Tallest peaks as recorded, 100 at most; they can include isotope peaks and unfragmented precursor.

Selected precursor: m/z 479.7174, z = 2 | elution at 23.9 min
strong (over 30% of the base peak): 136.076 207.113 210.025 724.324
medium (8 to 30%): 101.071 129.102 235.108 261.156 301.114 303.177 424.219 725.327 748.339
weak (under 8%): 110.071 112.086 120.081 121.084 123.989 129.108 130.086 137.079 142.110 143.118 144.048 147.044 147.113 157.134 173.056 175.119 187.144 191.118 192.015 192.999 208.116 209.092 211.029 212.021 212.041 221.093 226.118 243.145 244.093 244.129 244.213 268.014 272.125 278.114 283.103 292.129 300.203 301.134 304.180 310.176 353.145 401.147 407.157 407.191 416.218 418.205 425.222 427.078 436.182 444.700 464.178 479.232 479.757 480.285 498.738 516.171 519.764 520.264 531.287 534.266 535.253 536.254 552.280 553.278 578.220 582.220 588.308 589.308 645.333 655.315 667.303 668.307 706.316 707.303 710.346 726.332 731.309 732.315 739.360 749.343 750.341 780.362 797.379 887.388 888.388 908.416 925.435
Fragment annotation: 147.11 is y1, 261.16 is y2, 424.22 is y3, 552.28 is y4, 667.30 is y5, 724.32 is y6, 887.39 is y7, 235.11 is b2, 292.13 is b3, 407.16 is b4, 129.10 is y1-H2O, 130.09 is y1-NH3, 243.15 is y2-H2O, 244.13 is y2-NH3, 407.19 is y3-NH3, 534.27 is y4-H2O, 535.25 is y4-NH3, 706.32 is y6-H2O, 707.30 is y6-NH3, 207.11 is a2, 173.06 is int. GD, 221.09 is int. YG, 244.09 is int. DQ, 278.11 is int. YN, 301.11 is int. GDQ, 464.18 is int. YGDQ, 101.07 is immonium Q, 136.08 is immonium Y, 137.08 is immonium Y+i, 208.12 is a2+i, 425.22 is y3+i, 536.25 is y4-NH3+i, 553.28 is y4+i, 668.31 is y5+i, 725.33 is y6+i, 726.33 is y6+2i, 888.39 is y7+i
Top hit: AYGDQYNK (prob. 99%)
PTMs: none; Chemical formula: C42H59N11O15; Theoretical neutral mass: 957.4192 Da; Mass error: +1.1 ppm; Intensity explained: 67%; Cleavages seen: 7 of 7; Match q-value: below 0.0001; Measured neutral mass: 957.420 Da; Order not fixed by the main ion series: none

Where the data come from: Species: Entamoeba histolytica HM-1:IMSS. Experimental condition: strain: HM-1:IMSS; material: trophozoites; genotype: HA-EhRacM overexpression; treatment: DSP crosslinking; medium: BIS medium; extract: anti-HA co-immunoprecipitation eluate. Digestion enzyme: trypsin. Spectra from Orbitrap Fusion Lumos.